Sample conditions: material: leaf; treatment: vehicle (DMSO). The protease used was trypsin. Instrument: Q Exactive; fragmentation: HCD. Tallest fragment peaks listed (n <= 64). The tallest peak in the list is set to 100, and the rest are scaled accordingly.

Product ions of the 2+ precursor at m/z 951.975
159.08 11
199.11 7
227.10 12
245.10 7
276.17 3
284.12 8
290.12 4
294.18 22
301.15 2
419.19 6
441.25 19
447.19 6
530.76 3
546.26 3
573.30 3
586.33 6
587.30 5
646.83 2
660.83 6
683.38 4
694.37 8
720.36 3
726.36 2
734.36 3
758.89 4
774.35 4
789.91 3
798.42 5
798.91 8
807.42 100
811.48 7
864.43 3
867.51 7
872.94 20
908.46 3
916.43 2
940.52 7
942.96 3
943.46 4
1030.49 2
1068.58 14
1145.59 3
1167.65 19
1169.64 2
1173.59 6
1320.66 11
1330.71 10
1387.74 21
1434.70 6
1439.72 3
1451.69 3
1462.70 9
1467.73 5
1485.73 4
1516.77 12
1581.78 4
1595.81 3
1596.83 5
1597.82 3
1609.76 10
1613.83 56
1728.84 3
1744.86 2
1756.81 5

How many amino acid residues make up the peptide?
A total of 16 residues.

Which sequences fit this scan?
{"SAMPEGYVQERTIFFK": 0.99}

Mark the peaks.
y(13)²⁺: 807.42
y(13): 1613.83
y(2): 294.18
y(11): 1387.74
y(14)²⁺: 872.94
y(3): 441.25
y(9): 1167.65
y(8): 1068.58
y(12): 1516.77
internal PE: 227.10
b(2): 159.08
y(10): 1330.71
b(14): 1609.76
b(13): 1462.70
y(13)-NH3²⁺: 798.91
y(11)²⁺: 694.37
internal PEG: 284.12
y(6): 811.48
internal PE-CO: 199.11
y(7): 940.52
internal PEGY: 447.19
a(13): 1434.70
y(13)-H2O²⁺: 798.42
b(3): 290.12
precursor-NH3²⁺: 943.46
y(12)²⁺: 758.89
a(14): 1581.78
y(13)-H2O: 1595.81
precursor-H2O²⁺: 942.96
internal PEGYV: 546.26
y(14)-NH3²⁺: 864.43
y(2)-H2O: 276.17
y(15)²⁺: 908.46
y(14): 1744.86

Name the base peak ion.
m/z 807.42 is identified as y(13)²⁺, representing the last 13 residues (PEGYVQERTIFFK), charge 2+.

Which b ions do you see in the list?
b2, b3, b13 and b14.

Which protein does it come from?
Green fluorescent protein (GFP, P42212, Aequorea victoria), residues 86 to 101; number of other genes with the same peptide: 1.